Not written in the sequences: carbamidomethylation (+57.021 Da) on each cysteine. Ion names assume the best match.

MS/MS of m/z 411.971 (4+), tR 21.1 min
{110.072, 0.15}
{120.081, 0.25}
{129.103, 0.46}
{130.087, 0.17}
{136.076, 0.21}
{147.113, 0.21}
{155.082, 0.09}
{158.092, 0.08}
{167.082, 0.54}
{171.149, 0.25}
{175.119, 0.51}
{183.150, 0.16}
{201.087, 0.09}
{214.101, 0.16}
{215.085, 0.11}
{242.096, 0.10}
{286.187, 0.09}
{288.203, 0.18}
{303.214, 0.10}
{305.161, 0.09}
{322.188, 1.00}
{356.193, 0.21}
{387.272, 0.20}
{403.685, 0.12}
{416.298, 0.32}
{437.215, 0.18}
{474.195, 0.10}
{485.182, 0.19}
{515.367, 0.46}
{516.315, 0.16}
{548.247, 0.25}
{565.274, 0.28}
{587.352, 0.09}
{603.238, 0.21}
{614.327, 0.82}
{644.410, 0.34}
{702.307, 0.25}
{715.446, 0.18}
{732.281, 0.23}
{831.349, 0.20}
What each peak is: 147.113 = y1 +K, 303.214 = y2 +R, 416.298 = y3 +I, 515.367 = y4 +V, 644.410 = y5 +E, 715.446 = y6 +A, 129.103 = y1-H2O, 130.087 = y1-NH3, 286.187 = y2-NH3, 171.149 = a2, 474.195 = internal DRDS
Interpretation: VVDRDSEEAEVIRK
Reliability: fairly high, 90%
Runners-up: none in contention
Formula: C68H117N21O26
Calculated mass: 1643.8479 Da
Explained intensity: 27%
Cleavages seen: 6 of 13
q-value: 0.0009
Protein match: Poly [ADP-ribose] polymerase 1 (Parp1, P11103)
Precursor neutral mass: 1643.855 Da

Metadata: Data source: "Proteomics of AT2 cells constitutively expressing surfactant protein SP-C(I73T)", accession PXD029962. The material is from Mus musculus. Experimental condition: strain: C57BL/6J; material: isolated lung alveolar type 2 cells; genotype: Sftpc I73T knock-in (I73T/CreERT). Proteins were digested with trypsin. Fragmentation: HCD; instrument: Q Exactive HF.